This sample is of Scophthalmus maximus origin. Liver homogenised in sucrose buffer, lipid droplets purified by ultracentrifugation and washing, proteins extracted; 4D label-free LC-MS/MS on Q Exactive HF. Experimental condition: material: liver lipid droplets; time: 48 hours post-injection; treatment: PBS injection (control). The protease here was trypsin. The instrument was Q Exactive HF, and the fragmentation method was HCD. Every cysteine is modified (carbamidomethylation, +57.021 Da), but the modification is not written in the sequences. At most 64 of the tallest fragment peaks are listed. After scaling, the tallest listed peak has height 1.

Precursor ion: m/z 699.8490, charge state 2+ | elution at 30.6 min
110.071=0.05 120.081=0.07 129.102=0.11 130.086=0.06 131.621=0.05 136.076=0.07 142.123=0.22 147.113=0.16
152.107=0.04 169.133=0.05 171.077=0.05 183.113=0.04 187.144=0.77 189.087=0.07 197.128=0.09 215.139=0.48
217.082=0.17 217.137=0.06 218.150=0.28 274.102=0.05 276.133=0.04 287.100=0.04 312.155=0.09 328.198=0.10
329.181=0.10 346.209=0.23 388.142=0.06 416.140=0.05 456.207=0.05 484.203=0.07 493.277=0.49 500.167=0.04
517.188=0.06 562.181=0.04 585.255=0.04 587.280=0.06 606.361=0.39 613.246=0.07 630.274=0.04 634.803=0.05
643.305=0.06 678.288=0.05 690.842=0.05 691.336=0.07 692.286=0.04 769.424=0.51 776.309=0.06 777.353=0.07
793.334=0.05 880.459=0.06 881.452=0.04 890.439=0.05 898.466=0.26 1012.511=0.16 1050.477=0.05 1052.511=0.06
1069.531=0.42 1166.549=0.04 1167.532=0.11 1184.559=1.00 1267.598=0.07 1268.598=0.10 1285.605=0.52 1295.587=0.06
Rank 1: ITDGNEYLFQAK
Assignment confidence: secure, 99%
PTMs: none | Monoisotopic mass: 1397.6827 Da | Precursor mass error: +0.5 ppm | Explained intensity: 85% | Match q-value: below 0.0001 | Order taken from the database: none
Fragment assignments: 1184.559 (y10), 187.144 (a2), 1285.605 (y11), 769.424 (y6), 493.277 (y4), 215.139 (b2), 1069.531 (y9), 606.361 (y5), 218.150 (y2), 898.466 (y7), 346.209 (y3), 217.082 (int TD), 1012.511 (y8), 147.113 (y1), 1167.532 (y10-NH3), 129.102 (y1-H2O), 329.181 (y3-NH3), 328.198 (y3-H2O), 1268.598 (y11-H2O 13C), 197.128 (b2-H2O), 312.155 (b3-H2O), 189.087 (int TD-CO), 120.081 (immonium F), 484.203 (b5-NH3), 1267.598 (y11-H2O), 691.336 (precursor-NH3^2), 136.076 (immonium Y), 613.246 (b6-NH3), 776.309 (b7-NH3), 880.459 (y7-H2O), 130.086 (y1-NH3), 643.305 (y11^2), 1052.511 (y9-NH3), 690.842 (precursor-H2O^2), 274.102 (int TDG), 416.140 (int DGNE), 793.334 (b7), 276.133 (int FQ), 287.100 (int DGN), 630.274 (b6), 1166.549 (y10-H2O)